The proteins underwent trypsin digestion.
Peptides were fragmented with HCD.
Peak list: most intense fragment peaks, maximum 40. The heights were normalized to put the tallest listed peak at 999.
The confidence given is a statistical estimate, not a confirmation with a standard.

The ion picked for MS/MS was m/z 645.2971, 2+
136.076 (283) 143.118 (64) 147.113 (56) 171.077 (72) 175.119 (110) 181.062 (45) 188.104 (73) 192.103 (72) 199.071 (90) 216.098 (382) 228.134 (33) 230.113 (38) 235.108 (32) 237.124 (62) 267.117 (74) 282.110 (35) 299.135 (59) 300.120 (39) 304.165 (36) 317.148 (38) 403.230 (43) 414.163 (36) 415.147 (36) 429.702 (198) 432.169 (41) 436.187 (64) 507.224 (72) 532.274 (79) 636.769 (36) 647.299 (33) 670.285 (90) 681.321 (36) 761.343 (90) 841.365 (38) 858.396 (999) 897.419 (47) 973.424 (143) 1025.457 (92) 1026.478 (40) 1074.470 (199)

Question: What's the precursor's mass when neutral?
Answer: (m/z − 1.00728) × 2 = 1288.580 Da.

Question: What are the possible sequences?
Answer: YTGANLYAC(cam)EK (confidence 99%)

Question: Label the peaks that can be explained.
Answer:
| m/z | ion |
|---|---|
| 147.11 | y1 |
| 436.19 | y3 |
| 670.29 | y5 |
| 897.42 | y7 |
| 1025.46 | y9 |
| 507.22 | b5 |
| 237.12 | a2 |
| 136.08 | Y immonium |

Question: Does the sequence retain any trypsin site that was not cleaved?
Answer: No, none.

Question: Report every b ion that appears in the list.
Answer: b5.

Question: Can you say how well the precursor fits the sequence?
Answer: The calculated m/z equals 645.2952; accordingly, the error equals +3.0 ppm.

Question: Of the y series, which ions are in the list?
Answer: y1, y3, y5, y7 and y9.